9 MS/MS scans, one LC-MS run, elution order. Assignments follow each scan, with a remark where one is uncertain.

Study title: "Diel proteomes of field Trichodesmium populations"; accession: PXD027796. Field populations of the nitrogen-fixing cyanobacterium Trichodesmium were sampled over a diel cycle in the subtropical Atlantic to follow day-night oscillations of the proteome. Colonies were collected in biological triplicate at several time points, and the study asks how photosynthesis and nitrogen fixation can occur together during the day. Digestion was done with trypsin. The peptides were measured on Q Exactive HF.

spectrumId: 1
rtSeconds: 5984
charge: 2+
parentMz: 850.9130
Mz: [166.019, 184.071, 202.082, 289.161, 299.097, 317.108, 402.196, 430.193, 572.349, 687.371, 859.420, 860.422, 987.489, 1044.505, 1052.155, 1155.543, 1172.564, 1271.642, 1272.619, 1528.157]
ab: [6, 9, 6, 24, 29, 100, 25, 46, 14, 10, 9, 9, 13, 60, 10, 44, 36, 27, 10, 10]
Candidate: (+57.02)-GSDLVQGGAGDDVALGGR
Estimated confidence: moderate, 70%
Alternative assignments: something unlisted - very weak, 30%
Fragment matches: 289.161 is y3, 572.349 is y6, 687.371 is y7, 859.420 is y9, 987.489 is y11, 1044.505 is y12, 1172.564 is y13, 1271.642 is y14, 202.082 is b2, 317.108 is b3, 430.193 is b4, 1155.543 is y13-NH3, 184.071 is b2-H2O, 299.097 is b3-H2O, 402.196 is a4, 860.422 is y9 13C

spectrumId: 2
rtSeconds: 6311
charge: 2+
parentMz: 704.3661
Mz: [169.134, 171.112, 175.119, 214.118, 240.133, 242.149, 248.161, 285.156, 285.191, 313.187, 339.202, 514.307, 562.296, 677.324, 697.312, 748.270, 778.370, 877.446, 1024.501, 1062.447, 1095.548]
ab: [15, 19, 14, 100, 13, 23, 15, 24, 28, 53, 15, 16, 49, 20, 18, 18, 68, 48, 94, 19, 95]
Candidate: AAAVAFVTN(+0.98)TASQR
Estimated confidence: strong, 95%
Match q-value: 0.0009 | Residues the ladder does not order: T10-Q13
Fragment matches: 175.119 is y1, 562.296 is y5, 677.324 is y6, 778.370 is y7, 877.446 is y8, 1024.501 is y9, 1095.548 is y10, 214.118 is b3, 313.187 is b4, 285.191 is a4, 171.112 is internal AV, 242.149 is internal AAV

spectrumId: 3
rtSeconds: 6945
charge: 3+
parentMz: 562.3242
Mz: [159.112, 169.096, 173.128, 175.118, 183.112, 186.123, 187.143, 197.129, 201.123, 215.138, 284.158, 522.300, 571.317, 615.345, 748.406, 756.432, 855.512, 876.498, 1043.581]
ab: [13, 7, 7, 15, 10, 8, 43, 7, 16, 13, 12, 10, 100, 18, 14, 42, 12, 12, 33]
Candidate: AAVTLSVSTVK(+57.02)PLGER
Estimated confidence: weak, 40%
Alternative assignments: something unlisted - weak, 60%
Fragment matches: 175.118 is y1, 571.317 is y5, 756.432 is y6, 855.512 is y7, 1043.581 is y9, 522.300 is y9 2+, 615.345 is y11 2+, 173.128 is internal VT-CO, 183.112 is internal VT-H2O, 187.143 is internal TL-CO, 197.129 is internal TL-H2O, 201.123 is internal VT, 215.138 is internal TL

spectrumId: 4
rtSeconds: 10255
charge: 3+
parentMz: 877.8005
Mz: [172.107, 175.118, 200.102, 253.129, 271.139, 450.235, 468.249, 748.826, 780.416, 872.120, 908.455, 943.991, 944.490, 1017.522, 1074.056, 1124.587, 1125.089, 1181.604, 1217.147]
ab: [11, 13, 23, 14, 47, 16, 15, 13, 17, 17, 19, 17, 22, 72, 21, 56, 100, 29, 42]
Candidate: QAAITLFAEQPELIR(+14.02)PGGNAYTTR
Estimated confidence: very weak, 10%
Alternative assignments: QAAITLFAE(+14.02)QPELIRPGGNAYTTR - very weak, 10%; QAAITLFAEQPE(+14.02)LIRPGGNAYTTR - very weak, 10%; something unlisted - moderate, 70%
The fragments leave the site open.
Fragment matches for the first candidate: 175.118 is y1, 943.991 is y17 2+, 1017.522 is y18 2+, 1074.056 is y19 2+, 1124.587 is y20 2+, 200.102 is b2, 271.139 is b3, 253.129 is b3-H2O, 468.249 is b5-NH3, 172.107 is a2, 872.120 is prec-NH3 3+, 944.490 is y17 2+ 13C, 1125.089 is y20 2+ 13C

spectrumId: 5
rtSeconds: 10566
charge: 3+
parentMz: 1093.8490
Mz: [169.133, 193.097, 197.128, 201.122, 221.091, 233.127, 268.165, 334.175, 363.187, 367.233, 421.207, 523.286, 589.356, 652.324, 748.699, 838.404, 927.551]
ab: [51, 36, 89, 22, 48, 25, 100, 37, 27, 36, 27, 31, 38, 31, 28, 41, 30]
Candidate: GYISPYFATDM(+15.99)ERMEAVLEEPMILITDK via the M+1 peak
Estimated confidence: very weak, 20%
Alternative assignments: GYISPYFATDMERM(+15.99)EAVLEEPMILITDK via the M+1 peak - very weak, 20%; GYISPYFATDMERMEAVLEEPM(+15.99)ILITDK via the M+1 peak - very weak, 15%; something unlisted - weak, 45%
The fragments leave the site open.
Fragment matches for the first candidate: 363.187 is y3, 589.356 is y5, 221.091 is b2, 334.175 is b3, 421.207 is b4, 193.097 is a2

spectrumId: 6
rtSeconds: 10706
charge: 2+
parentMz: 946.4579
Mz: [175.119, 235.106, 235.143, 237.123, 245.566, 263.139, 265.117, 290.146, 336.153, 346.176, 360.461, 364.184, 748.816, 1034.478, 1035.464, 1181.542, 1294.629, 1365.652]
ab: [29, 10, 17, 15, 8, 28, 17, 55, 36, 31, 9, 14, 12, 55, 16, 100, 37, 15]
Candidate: unknown

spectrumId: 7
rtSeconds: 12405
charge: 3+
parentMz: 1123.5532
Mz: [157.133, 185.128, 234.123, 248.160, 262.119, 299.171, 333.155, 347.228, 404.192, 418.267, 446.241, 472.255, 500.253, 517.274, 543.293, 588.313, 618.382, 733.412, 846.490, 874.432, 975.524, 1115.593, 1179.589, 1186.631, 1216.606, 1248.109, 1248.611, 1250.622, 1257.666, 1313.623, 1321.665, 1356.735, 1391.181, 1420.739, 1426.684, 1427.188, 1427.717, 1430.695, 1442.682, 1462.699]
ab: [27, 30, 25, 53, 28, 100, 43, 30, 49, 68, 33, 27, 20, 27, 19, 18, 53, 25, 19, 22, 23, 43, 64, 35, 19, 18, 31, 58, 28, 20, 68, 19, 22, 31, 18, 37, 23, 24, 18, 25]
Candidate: no peptide assigned

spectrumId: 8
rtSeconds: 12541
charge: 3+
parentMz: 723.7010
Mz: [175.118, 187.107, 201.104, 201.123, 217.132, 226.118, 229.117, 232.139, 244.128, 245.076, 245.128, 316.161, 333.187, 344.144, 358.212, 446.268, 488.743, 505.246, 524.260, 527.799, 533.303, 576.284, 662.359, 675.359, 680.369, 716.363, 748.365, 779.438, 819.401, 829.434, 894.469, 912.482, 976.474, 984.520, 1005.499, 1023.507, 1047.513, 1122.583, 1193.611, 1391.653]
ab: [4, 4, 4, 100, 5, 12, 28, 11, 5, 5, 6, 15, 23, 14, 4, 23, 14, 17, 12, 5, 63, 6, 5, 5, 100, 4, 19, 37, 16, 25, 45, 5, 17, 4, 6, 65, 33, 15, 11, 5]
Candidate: unassigned

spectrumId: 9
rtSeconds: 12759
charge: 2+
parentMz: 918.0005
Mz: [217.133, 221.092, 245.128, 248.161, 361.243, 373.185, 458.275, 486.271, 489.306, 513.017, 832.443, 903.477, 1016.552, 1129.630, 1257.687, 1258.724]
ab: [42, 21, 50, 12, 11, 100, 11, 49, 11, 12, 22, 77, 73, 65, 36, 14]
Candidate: no reliable match